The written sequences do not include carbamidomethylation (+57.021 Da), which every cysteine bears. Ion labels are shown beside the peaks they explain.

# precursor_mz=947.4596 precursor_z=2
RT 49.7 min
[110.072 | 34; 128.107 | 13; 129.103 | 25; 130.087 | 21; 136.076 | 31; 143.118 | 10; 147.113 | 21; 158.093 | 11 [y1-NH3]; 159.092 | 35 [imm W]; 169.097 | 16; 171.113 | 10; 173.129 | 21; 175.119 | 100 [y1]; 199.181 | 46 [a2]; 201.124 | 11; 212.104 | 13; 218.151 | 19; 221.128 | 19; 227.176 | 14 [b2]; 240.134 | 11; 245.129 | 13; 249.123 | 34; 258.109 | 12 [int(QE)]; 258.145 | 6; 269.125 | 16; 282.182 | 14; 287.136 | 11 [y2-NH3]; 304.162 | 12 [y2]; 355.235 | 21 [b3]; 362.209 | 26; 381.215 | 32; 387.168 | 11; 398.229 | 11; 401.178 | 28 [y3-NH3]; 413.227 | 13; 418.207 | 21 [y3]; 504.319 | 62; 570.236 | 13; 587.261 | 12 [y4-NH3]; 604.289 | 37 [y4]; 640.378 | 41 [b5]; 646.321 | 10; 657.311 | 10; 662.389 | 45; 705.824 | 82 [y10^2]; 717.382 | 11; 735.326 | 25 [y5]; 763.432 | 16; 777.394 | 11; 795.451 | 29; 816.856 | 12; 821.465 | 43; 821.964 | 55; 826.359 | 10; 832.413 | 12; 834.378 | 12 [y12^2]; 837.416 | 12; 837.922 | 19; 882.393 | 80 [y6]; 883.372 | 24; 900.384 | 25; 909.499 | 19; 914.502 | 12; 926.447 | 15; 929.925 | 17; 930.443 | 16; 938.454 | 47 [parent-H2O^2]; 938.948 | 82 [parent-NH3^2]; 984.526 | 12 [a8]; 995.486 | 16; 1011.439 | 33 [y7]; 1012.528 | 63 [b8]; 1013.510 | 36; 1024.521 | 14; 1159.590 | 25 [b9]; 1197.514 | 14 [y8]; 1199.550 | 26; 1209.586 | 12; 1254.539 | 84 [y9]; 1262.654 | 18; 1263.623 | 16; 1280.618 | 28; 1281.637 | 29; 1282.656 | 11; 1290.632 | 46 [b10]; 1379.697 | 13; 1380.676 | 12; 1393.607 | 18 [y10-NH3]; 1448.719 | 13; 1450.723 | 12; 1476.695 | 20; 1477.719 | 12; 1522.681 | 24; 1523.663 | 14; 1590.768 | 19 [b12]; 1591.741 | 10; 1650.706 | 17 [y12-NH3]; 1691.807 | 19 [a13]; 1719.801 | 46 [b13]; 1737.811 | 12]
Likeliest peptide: LIQERGWEFMWNER
Match probability: 99%
Other possibilities: none found
Mods: none | Precursor mass error: +2.9 ppm | Precursor neutral mass: 1892.905 Da | Residues the ladder does not order: none

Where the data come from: Sample organism: Homo sapiens. Digestion of the proteins employed trypsin. Spectra were acquired by HCD fragmentation.